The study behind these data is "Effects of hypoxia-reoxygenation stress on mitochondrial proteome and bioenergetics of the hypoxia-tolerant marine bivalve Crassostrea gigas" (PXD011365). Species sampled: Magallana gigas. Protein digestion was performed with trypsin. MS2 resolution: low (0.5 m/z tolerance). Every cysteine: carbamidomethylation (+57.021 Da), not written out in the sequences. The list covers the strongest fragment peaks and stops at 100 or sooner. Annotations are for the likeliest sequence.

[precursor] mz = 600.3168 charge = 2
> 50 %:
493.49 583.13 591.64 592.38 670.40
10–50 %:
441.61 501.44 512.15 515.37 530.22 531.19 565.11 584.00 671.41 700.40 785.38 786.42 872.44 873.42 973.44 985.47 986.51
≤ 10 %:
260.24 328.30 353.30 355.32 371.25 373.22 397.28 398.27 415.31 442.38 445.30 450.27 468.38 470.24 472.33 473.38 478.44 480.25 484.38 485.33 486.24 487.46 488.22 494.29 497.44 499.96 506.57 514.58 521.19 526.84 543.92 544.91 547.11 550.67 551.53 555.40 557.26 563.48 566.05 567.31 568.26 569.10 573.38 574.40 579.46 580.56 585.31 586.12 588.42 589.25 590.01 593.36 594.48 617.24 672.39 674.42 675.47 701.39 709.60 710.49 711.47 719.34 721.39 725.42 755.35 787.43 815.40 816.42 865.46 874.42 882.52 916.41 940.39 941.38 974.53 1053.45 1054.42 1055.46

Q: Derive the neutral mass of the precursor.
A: 1198.619 Da, i.e. (m/z − 1.00728) × 2.

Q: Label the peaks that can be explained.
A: 260.24 y2, 445.30 y4, 573.38 y5, 670.40 y6, 785.38 y7, 872.44 y8, 985.47 y9, 493.49 y9++, 415.31 b4, 530.22 b5, 755.35 b7, 940.39 b9, 1053.45 b10, 371.25 y3-NH3, 484.38 y9-H2O++, 397.28 b4-H2O, 512.15 b5-H2O, 591.64 parent-H2O++, 671.41 y6 iso1, 941.38 b9 iso1

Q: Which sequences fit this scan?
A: VDLSDPQGQLK
Match confidence: 99%
Lower-ranked matches: nothing close

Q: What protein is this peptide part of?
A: Dynactin subunit 2 (A0A8W8MFQ6), residues 253 to 263; number of other genes with the same peptide: 2.

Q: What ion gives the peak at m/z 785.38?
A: The peak at m/z 785.38 belongs to y7, i.e. the last 7 residues (DPQGQLK), charge 1+.

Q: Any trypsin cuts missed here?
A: The peptide contains none.